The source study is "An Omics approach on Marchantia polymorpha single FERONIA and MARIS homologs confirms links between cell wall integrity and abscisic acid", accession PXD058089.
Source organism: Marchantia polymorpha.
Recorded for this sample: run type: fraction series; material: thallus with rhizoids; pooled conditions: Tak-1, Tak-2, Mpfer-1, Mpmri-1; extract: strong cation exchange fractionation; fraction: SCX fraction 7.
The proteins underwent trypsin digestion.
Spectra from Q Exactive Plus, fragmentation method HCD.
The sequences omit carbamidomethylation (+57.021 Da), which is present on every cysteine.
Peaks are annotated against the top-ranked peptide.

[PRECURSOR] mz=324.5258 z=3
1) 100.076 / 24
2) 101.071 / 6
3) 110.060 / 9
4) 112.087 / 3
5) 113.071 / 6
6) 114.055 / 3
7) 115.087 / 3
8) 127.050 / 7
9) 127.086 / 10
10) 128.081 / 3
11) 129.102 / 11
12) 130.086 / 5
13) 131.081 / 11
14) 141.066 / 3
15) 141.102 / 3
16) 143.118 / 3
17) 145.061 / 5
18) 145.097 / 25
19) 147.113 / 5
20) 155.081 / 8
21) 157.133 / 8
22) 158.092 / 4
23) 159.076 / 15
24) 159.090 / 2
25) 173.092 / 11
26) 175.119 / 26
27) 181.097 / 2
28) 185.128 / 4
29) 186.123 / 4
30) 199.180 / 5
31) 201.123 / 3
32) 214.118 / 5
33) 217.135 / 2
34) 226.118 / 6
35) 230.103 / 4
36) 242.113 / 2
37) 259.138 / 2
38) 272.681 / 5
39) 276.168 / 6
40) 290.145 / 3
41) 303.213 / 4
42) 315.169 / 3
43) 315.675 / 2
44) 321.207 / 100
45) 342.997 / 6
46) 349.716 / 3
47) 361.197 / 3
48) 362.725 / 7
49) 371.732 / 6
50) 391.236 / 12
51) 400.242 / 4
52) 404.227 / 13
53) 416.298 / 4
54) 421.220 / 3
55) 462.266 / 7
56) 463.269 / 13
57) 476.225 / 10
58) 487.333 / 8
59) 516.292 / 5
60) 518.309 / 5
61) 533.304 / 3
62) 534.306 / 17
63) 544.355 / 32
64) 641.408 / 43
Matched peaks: y1 +R (175.12); y2 +K (303.21); y3 +I (416.30); y4 +A (487.33); y5 +G (544.36); y5++ (272.68); y6 +P (641.41); y6++ (321.21); y7++ +T (371.73); y8++ +G (400.24); b2 +AT (173.09); y1-NH3 (158.09); y7-H2O++ (362.73); y8-H2O++ (391.24); b2-H2O (155.08); a2 (145.10); internal-TG-CO (131.08); internal-TG-H2O (141.07); internal-AI-CO (157.13); internal-TG (159.08); internal-AI (185.13); internal-PGA (226.12); imm R-NH3 (112.09)
Peptide matches:
* ATGTPGAIKR (99%)
Modifications: none; Chemical formula: C41H74N14O13; Matched intensity: 60%; Species: Marchantia polymorpha; Precursor neutral mass: 970.556 Da